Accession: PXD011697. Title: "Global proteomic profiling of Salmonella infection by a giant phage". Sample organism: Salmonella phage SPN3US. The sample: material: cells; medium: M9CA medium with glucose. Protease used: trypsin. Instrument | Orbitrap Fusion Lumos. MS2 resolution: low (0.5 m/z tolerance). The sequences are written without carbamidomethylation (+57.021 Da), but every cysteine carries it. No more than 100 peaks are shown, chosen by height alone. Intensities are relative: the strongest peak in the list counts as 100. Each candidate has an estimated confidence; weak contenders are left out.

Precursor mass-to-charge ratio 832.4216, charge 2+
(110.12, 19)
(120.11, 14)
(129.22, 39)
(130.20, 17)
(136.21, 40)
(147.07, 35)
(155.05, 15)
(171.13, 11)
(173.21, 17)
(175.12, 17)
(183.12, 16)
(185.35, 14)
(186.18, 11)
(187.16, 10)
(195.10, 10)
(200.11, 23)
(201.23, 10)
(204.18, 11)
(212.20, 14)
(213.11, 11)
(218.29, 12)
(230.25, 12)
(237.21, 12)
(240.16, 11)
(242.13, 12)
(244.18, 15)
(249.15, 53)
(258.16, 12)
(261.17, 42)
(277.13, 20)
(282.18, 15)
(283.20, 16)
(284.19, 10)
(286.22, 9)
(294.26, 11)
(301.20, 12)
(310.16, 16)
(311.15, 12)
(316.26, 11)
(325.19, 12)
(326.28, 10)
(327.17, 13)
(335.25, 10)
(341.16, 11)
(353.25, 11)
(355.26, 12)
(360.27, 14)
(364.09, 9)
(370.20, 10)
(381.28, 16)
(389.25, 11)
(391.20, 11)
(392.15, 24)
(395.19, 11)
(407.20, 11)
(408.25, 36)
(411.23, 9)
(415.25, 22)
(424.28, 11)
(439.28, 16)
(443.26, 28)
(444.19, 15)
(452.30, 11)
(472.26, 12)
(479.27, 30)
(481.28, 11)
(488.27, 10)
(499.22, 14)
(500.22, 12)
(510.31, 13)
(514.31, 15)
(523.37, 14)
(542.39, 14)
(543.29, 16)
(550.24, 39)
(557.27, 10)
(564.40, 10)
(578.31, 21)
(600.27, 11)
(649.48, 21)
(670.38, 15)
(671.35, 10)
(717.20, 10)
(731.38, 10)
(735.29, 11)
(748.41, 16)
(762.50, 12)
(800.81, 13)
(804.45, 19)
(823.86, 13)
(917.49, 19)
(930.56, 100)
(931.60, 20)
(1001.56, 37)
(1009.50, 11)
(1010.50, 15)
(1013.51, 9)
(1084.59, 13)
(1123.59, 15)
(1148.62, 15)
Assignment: FTGHVIGDIVDAEYK
Confidence in the match: 80%
Alternative assignments: none close
Neutral mass: 1662.829 Da
Assignments:
imm. H	110.12
y1-H2O	129.22
imm. Y	136.21
y1	147.07
b2	249.15
y2	310.16
a4	415.25
y3	439.28
b4	443.26
y4	510.31
a5	514.31
b5	542.39
y9	1009.50